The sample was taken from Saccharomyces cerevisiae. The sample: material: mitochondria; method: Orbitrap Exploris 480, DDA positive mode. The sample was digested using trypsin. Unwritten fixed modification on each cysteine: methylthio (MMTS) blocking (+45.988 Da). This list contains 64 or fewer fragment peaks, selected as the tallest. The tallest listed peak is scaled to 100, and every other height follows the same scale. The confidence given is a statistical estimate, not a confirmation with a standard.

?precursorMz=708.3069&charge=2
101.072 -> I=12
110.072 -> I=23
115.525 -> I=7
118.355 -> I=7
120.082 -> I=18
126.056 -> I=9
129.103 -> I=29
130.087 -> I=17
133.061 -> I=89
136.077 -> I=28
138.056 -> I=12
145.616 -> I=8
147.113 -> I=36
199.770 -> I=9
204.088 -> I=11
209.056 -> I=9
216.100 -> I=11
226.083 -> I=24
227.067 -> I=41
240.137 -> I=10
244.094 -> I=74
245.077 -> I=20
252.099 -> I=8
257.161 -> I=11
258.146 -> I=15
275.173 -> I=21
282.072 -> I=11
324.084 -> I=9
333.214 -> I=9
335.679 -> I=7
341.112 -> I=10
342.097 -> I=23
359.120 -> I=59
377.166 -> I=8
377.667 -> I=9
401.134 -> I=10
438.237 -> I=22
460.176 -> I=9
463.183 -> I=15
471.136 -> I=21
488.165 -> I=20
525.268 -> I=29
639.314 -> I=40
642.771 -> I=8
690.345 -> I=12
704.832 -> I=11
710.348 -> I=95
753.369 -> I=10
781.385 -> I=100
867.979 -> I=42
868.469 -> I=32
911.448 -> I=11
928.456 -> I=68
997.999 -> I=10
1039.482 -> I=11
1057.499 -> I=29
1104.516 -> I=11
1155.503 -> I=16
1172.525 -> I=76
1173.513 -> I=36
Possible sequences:
- DQDEFAANSYQK	99%
Molecular formula: C60H86N16O24; Monoisotopic mass: 1414.6001 Da; Share of listed intensity explained: 68%; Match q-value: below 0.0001; Protein: 3-ketoacyl-CoA thiolase, peroxisomal (POT1, P27796); Protein positions: 203-214; Species: Saccharomyces cerevisiae
Assigned peaks: 101.072: imm. Q, 120.082: imm. F, 129.103: y1-H2O, 130.087: y1-NH3, 136.077: imm. Y, 147.113: y1, 216.100: a2, 226.083: b2-H2O, 227.067: b2-NH3, 244.094: b2, 245.077: int(DE), 257.161: y2-H2O, 258.146: y2-NH3, 275.173: y2, 341.112: b3-H2O, 342.097: b3-NH3, 359.120: b3, 438.237: y3, 463.183: int(DEFA), 471.136: b4-NH3, 488.165: b4, 525.268: y4, 639.314: y5, 710.348: y6, 781.385: y7, 928.456: y8, 1039.482: y9-H2O, 1057.499: y9, 1155.503: y10-NH3, 1172.525: y10